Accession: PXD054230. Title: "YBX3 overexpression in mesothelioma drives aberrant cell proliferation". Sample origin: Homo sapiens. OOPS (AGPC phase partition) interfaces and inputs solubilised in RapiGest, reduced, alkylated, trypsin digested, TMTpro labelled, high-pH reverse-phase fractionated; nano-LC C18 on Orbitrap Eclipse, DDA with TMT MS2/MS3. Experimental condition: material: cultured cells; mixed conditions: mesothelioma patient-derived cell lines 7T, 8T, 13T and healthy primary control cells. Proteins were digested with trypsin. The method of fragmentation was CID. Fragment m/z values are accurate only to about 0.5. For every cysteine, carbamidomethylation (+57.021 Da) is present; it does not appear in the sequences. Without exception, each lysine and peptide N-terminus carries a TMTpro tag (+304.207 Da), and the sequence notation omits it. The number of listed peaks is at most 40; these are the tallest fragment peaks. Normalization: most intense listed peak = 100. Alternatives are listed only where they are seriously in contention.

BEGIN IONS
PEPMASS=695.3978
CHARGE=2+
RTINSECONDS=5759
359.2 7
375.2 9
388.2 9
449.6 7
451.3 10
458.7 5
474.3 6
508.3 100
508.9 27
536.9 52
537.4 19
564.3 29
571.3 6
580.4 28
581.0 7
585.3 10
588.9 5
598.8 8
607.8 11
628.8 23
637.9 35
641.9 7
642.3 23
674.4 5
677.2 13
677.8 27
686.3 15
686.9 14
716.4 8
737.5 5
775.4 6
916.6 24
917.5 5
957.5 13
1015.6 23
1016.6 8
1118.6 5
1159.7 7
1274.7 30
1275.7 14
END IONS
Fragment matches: 375.2 y4, 474.3 y5, 585.3 b3-H2O, 674.4 y7, 686.3 parent-H2O++, 716.4 b4, 916.6 b6, 917.5 b6 isotope, 1015.6 b7, 1016.6 b7 isotope, 1159.7 b9, 1274.7 b10, 1275.7 b10 isotope
Best candidate: NALLSLVGSDP
Confidence: near certain
Alternatives: none close
Calculated monoisotopic mass: 1388.7836 Da
Precursor mass error: -1.8 ppm
Cleavages seen: 5 of 10
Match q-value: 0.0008
Order taken from the database: N1-L4, S5-L6, G8-S9